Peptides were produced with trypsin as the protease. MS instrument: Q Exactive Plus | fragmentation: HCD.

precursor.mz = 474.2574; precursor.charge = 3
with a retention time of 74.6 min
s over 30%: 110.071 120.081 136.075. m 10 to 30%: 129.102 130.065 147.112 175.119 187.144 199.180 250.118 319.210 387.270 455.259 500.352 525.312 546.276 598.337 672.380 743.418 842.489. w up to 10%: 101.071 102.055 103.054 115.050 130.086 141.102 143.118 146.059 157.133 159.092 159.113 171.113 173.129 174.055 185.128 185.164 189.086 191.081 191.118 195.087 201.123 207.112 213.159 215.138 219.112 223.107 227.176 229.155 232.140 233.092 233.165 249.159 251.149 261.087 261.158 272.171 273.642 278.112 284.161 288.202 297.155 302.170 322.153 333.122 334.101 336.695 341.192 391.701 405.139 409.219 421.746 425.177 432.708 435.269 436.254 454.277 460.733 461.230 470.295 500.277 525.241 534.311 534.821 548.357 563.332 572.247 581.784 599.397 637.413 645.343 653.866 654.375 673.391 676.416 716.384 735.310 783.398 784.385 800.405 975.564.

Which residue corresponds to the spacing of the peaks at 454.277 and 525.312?
They sit 71.035 apart, and that matches alanine (A) (residue mass 71.037).

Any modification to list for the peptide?
Negative.

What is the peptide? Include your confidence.
NYSTIVAFAIGHK
Conf.: very high, 99%

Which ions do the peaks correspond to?
120.08 -> Imm-F, 136.08 -> Imm-Y, 110.07 -> Imm-H, 743.42 -> y7, 250.12 -> a2, 129.10 -> y1-H2O, 842.49 -> y8, 525.31 -> y5, 672.38 -> y6, 147.11 -> y1, 284.16 -> int(STI-H2O), 341.19 -> y3, 645.34 -> y12-NH3^2+, 454.28 -> y4, 130.09 -> y1-NH3, 278.11 -> b2, 261.09 -> b2-NH3, 421.75 -> y8^2+, 336.70 -> y6^2+, 302.17 -> int(STI)

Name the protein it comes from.
Aspartyl aminopeptidase-like protein (Q8LF32), residues 58 to 70 (shared; other genes: 1).

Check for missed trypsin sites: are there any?
No.